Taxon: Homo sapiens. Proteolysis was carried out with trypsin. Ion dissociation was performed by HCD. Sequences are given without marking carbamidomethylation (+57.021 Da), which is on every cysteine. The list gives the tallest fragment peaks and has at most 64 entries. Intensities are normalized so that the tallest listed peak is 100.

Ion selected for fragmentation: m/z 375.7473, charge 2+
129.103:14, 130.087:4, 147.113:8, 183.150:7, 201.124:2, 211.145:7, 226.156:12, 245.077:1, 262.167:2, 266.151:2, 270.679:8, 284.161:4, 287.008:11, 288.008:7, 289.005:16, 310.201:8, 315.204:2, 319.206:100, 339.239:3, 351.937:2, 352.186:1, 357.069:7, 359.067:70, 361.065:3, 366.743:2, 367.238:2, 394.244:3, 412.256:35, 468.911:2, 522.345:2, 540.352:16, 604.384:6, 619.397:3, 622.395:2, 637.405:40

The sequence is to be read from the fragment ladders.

With a charge of 2+, the precursor at m/z 375.7473 amounts to 749.480 Da as a neutral molecule.

y ladder, starting at 19.018 for water plus a proton, read from the C-terminus:
y1 147.113: +128.095 = K
y3 315.204: +168.091 = a gap that fits A + P (order open)
y4 412.256: +97.052 = P
y5 540.352: +128.096 = K
y6 637.405: +97.053 = P
Delta mass, final y ion to intact peptide (MH+): 113.08 = L/I

Start at 1.007 (a proton) and follow the b series from the N-terminus:
b2 211.145: +210.138 = a gap that fits L/I + P (order open)
b3 339.239: +128.094 = K
b 604.384: +265.145 = a gap that fits H + K (order open)
Last b ion to MH+ minus water: 128.09 = K

That gives LPKP[168.091]K; these steps do not settle the rest. Each L may be isoleucine.

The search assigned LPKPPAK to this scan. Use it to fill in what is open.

168.091 = PA (calculated 168.090)
Peptide mass: 749.480 Da (calculated).

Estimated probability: 0.99
Peaks accounted for: 147.113 (y1 +K), 315.204 (y3 +PA), 412.256 (y4 +P), 540.352 (y5 +K), 270.679 (y5++), 637.405 (y6 +P), 319.206 (y6++), 211.145 (b2 +LP), 339.239 (b3 +K), 604.384 (b6 +PPA), 129.103 (y1-H2O), 130.087 (y1-NH3), 201.124 (y2-NH3), 394.244 (y4-H2O), 262.167 (y5-NH3++), 183.150 (a2), 366.743 (prec-H2O++), 367.238 (prec-NH3++), 226.156 (internal PK), 266.151 (internal PPA)